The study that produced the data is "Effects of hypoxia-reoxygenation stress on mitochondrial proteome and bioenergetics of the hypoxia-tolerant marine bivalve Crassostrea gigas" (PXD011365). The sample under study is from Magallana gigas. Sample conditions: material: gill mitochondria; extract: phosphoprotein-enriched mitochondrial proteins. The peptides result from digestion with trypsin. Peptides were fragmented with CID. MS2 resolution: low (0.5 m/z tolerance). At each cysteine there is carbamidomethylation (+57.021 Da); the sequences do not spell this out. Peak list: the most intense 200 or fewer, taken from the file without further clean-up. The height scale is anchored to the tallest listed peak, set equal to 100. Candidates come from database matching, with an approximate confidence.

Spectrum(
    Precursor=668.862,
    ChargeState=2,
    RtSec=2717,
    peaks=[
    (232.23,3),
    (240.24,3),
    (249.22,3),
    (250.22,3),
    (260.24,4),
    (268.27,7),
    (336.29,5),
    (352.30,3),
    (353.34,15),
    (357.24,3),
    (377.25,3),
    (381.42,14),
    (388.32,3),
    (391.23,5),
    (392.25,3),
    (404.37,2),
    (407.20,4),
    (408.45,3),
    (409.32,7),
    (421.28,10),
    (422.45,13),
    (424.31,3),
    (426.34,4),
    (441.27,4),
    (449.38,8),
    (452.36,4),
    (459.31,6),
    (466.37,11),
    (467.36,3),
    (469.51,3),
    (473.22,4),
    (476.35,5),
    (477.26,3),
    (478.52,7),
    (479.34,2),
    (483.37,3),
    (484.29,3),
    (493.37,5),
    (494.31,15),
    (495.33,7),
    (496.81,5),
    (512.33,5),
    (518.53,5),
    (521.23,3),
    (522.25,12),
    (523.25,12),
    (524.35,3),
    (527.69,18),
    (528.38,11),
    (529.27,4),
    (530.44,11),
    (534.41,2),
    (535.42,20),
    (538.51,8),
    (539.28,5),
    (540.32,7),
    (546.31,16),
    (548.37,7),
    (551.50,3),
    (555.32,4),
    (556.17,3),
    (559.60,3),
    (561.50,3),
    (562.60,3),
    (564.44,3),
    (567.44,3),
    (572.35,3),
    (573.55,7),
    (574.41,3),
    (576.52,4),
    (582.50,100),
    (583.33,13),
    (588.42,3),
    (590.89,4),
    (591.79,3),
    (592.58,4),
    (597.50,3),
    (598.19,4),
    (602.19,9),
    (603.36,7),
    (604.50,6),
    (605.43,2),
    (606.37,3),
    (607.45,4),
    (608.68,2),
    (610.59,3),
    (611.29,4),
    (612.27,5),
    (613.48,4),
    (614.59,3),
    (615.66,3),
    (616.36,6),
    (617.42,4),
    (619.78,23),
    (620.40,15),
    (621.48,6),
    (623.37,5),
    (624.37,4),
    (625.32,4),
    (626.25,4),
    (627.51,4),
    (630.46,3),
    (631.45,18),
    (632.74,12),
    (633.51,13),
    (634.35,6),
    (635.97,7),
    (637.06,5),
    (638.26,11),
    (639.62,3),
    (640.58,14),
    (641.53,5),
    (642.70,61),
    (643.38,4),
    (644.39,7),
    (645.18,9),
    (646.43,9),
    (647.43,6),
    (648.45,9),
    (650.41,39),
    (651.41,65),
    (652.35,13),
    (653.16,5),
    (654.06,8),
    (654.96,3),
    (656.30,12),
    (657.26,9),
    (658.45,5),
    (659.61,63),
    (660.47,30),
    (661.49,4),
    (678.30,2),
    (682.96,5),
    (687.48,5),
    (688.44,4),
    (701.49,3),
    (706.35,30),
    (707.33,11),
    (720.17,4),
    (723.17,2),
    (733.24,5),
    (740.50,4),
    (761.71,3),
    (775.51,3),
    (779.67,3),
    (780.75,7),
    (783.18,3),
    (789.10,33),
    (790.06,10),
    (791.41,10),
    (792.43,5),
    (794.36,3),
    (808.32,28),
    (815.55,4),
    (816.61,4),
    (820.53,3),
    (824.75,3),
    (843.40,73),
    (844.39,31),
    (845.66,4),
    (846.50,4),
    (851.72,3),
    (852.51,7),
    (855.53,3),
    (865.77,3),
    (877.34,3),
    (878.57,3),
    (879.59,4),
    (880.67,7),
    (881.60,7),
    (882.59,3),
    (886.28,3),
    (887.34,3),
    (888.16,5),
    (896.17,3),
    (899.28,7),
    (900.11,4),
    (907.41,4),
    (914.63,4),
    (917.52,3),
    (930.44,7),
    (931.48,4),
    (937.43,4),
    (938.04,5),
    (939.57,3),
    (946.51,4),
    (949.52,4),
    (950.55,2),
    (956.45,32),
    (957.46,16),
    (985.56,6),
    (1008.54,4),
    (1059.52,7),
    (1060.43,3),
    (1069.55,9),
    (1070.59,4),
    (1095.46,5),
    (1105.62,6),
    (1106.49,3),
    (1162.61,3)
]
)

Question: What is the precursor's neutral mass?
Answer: The expression (m/z − 1.00728) × 2 evaluates to 1335.709 Da.

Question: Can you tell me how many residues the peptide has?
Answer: Number of residues: 13.

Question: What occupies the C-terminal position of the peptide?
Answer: Arginine [R].

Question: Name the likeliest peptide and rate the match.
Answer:
1) GPLLIHCSAGVGR, 0.99

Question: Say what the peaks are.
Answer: y2 232.23, b3-H2O 250.22, b3 268.27, a4 353.34, y4 388.32, y8++ 422.45, y5 459.31, a5 466.37, b5-H2O 476.35, b5 494.31, b5 M+1 495.33, y10++ 535.42, y6 546.31, b6 631.45, y12++ 640.58, precursor-H2O++ 659.61, y7 706.35, y7 M+1 707.33, b7 791.41, b7 M+1 792.43, y8 843.40, y8 M+1 844.39, b9 949.52, b9 M+1 950.55, y9 956.45, y9 M+1 957.46, y10 1069.55, y10 M+1 1070.59, b11 1105.62, b11 M+1 1106.49, b12 1162.61

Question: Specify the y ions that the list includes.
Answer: y2, y4, y5, y6, y7, y8, y9, y10 and y12.

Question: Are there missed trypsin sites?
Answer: No missed cleavages.

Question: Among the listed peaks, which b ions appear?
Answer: b3, b5, b6, b7, b9, b11 and b12.

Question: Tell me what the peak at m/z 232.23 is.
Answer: Peak at m/z 232.23, assigned y2: the last 2 residues (GR), charge 1+.